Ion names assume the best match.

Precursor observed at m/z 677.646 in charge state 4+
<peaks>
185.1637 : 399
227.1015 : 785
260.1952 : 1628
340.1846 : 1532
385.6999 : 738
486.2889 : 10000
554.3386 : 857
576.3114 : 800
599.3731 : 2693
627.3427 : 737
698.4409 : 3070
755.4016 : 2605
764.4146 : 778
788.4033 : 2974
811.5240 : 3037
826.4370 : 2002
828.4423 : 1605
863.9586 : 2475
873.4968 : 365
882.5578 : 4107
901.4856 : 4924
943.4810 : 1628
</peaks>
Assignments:
  260.1952 y2 +LK
  486.2889 y4 +PE
  599.3731 y5 +I
  698.4409 y6 +V
  811.5240 y7 +L
  882.5578 y8 +A
  554.3386 b6
  788.4033 b8 +SM[Oxidation]
  901.4856 b9 +I
  764.4146 b16^2
  828.4423 b17^2 +Q
  863.9586 b18^2 +A
  576.3114 b18^3
  385.6999 b8-H2O^2
  755.4016 b16-H2O^2
  873.4968 a9
  227.1015 int(PE)
  340.1846 int(IPE)
Match: ARAAALSM[Oxidation]IPTKTGAAQAVALVIPELK (prob. 90%)
Theoretical neutral mass: 2706.5466 Da
Intensity explained: 90%
Bonds covered: 12 of 26
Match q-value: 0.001
Neutral mass: 2706.555 Da
Residues the ladder does not order: A1-L6, S7-M8, P10-A16, P24-E25, L26-K27

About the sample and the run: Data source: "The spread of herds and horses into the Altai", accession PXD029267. Experimental condition: organism: Homo sapiens; material: dental calculus (ancient). Enzyme used for proteolysis: trypsin. The peptides were measured on Q Exactive HF.